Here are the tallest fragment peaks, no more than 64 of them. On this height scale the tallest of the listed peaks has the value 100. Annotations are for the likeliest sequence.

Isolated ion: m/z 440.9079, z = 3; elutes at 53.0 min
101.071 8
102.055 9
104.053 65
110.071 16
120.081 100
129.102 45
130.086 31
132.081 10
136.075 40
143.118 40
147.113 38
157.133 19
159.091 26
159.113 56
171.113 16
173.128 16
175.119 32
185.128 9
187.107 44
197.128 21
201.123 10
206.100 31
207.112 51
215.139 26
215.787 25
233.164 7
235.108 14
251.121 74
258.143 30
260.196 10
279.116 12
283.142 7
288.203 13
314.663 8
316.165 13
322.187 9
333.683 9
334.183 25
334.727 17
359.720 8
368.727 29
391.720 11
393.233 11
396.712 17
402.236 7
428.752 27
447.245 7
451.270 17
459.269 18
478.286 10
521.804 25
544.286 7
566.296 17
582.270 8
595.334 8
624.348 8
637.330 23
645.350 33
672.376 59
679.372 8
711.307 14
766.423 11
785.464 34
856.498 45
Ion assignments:
104.053 → immonium M
120.081 → immonium F
129.102 → y(1)-H2O
130.086 → y(1)-NH3
147.113 → y(1)
201.123 → y(2)-NH3
251.121 → a(2)
258.143 → internal SVA
279.116 → b(2)
393.233 → y(8)^2+
402.236 → y(4)
428.752 → y(9)^2+
478.286 → y(10)^2+
521.804 → y(11)^2+
595.334 → y(12)^2+
672.376 → y(7)
785.464 → y(8)
856.498 → y(9)
Candidates, best first:
* MFSVALGGRPSAK | 0.99
Mods: none
Elemental formula: C58H97N17O16S
Theoretical neutral mass: 1319.7020 Da
Bonds covered: 8 of 12
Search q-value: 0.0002
Neutral mass: 1319.702 Da
Order taken from the database: G7-R9, P10-A12

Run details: Peptides were produced with trypsin as the protease. The peptide ions were fragmented by HCD; the mass spectrometer was Q Exactive HF-X.